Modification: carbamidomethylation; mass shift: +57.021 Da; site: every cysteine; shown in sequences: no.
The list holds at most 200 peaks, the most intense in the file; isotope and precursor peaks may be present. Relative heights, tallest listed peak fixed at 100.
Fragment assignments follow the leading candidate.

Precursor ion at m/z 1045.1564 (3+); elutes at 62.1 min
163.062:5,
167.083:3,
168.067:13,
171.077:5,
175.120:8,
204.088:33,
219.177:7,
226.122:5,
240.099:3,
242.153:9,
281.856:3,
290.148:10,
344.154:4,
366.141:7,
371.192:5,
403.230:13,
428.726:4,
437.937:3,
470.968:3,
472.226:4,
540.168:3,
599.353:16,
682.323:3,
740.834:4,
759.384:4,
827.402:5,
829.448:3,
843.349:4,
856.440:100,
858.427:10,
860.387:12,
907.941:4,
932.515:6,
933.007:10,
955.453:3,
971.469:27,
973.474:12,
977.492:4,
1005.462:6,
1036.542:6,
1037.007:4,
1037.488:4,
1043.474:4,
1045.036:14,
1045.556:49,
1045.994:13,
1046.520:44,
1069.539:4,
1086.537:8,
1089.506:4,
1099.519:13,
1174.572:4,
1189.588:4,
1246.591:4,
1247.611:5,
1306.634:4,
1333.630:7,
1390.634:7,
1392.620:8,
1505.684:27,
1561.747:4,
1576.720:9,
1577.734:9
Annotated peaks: 175.120 (y1); 242.153 (b2); 290.148 (y2); 371.192 (b3); 403.230 (y3); 428.726 (y7^2); 599.353 (y5); 682.323 (internal-PCPVLD); 759.384 (y6); 843.349 (b7-NH3); 856.440 (y7); 860.387 (b7); 955.453 (b8-H2O); 971.469 (y8); 973.474 (b8); 1069.539 (b9-NH3); 1086.537 (b9); 1099.519 (y9); 1246.591 (y10); 1333.630 (y11); 1390.634 (y12); 1505.684 (y13); 1576.720 (y14); 1577.734 (y14 isotope)
Possible identities:
1. LQETSN(deam)WLLSQQQADGSFQDPCPVLDR [fairly confident, 90%]
Modified residues: deamidation on N6 | Calculated monoisotopic mass: 3132.4458 Da | Bond coverage: 18 of 26 | Measured neutral mass: 3132.447 Da | Order not shown by the fragments: L1-Q2, T4-W7, S10-Q13, P23-V24

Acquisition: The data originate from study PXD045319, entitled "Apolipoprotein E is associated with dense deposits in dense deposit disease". The sample originates from Homo sapiens. The study compares the glomerular proteome of two forms of C3 glomerulopathy, dense deposit disease and C3 glomerulonephritis, to explain why deposits appear dense only in dense deposit disease. Glomeruli were laser-microdissected from kidney biopsies of patient cases and controls and analysed by label-free LC-MS/MS. Experimental condition: material: laser-microdissected glomeruli (FFPE kidney biopsy); clinical group: dense deposit disease. The proteins underwent trypsin digestion.